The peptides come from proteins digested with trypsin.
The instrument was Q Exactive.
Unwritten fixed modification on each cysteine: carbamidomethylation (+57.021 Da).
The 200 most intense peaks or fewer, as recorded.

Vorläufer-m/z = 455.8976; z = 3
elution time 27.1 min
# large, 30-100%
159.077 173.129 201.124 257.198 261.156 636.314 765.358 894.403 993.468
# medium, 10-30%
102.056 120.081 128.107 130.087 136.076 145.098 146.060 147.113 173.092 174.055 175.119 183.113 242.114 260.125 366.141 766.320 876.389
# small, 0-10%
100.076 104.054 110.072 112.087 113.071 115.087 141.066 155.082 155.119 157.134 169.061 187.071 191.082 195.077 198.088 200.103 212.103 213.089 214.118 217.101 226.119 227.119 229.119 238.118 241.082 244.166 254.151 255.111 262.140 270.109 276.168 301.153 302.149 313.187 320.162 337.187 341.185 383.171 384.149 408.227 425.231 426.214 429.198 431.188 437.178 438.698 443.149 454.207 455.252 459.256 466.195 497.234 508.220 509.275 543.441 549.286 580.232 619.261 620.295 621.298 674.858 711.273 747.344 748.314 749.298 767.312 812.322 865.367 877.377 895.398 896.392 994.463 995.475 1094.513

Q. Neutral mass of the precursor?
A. (m/z − 1.00728) × 3 = 1364.671 Da.

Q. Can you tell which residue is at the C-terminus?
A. Lysine, written K.

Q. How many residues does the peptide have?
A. The peptide is 12 residues long.

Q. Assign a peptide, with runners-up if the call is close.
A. ISATVEESMRDK (very high)

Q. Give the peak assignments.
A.
894.403	y(7)+
173.129	a(2)+
201.124	b(2)+
159.077	internal SA
765.358	y(6)+
636.314	y(5)+
993.468	y(8)+
242.114	internal SAT-H2O
260.125	internal SAT
183.113	b(2)-H2O+
173.092	internal AT
130.087	y(1)-NH3+
147.113	y(1)+
102.056	imm(E)
876.389	y(7)-H2O+
145.098	internal AT-CO
877.377	y(7)-NH3+
438.698	y(7)-H2O++
155.082	internal AT-H2O
141.066	internal SA-H2O
1094.513	y(9)+
254.151	b(3)-H2O+
549.286	y(4)+
104.054	imm(M)
229.119	internal VE
112.087	imm(R-NH3)
747.344	y(6)-H2O+
497.234	y(8)++
244.166	a(3)+
262.140	y(2)+
994.463	y(8)+ isotope
895.398	y(7)+ isotope
Likely co-fragmented peptide: VTMNMCR (2+), giving y(1)+ 175.119, y(3)+ 466.195, y(4)+ 580.232, y(5)+ 711.273, y(6)+ 812.322